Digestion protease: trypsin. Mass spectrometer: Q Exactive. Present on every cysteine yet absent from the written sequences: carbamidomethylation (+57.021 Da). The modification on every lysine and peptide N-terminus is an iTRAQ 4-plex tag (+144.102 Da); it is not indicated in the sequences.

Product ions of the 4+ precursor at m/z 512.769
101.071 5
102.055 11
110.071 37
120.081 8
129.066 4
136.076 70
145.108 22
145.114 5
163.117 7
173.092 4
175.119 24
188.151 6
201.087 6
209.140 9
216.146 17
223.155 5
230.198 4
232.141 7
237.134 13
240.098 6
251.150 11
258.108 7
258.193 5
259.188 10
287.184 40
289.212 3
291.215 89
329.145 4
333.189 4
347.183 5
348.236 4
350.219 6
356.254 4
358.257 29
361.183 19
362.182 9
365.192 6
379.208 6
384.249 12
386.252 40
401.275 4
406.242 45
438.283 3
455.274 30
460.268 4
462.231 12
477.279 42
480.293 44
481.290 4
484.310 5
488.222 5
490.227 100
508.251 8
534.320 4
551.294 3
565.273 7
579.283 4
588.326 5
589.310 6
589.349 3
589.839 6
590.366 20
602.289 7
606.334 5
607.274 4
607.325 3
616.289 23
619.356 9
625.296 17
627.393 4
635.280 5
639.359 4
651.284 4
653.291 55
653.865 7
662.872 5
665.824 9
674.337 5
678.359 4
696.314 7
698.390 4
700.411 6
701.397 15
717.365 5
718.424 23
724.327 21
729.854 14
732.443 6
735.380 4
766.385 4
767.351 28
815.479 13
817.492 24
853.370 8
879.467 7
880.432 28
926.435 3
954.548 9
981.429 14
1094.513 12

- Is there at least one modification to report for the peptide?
  None to report.

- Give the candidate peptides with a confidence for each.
  SEEYAEQLHVQLADK [99%]

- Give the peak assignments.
  101.071 (imm Q) | 102.055 (imm E) | 110.071 (imm H) | 136.076 (imm Y) | 145.108 (cleaved tag) | 173.092 (internal AE-CO) | 201.087 (internal AE) | 209.140 (internal HV-CO) | 223.155 (internal LH-CO) | 232.141 (b1) | 237.134 (internal HV) | 240.098 (internal EQ-H2O) | 251.150 (internal LH) | 258.108 (internal EQ) | 291.215 (y1) | 329.145 (internal AEQ) | 333.189 (a2) | 350.219 (internal LHV) | 361.183 (b2) | 365.192 (internal HVQ) | 379.208 (internal QLH) | 406.242 (y2) | 462.231 (a3) | 477.279 (y3) | 490.227 (b3) | 508.251 (internal EQLH) | 534.320 (y8++) | 589.349 (y9-H2O++) | 589.839 (y9-NH3++) | 590.366 (y4) | 616.289 (b9++) | 625.296 (a4) | 635.280 (b4-H2O) | 653.291 (b4) | 653.865 (y10-H2O++) | 662.872 (y10++) | 665.824 (b10++) | 698.390 (y11++) | 700.411 (y5-H2O) | 701.397 (y5-NH3) | 718.424 (y5) | 724.327 (b5) | 729.854 (b11++) | 817.492 (y6) | 853.370 (b6) | 954.548 (y7) | 981.429 (b7) | 1094.513 (b8)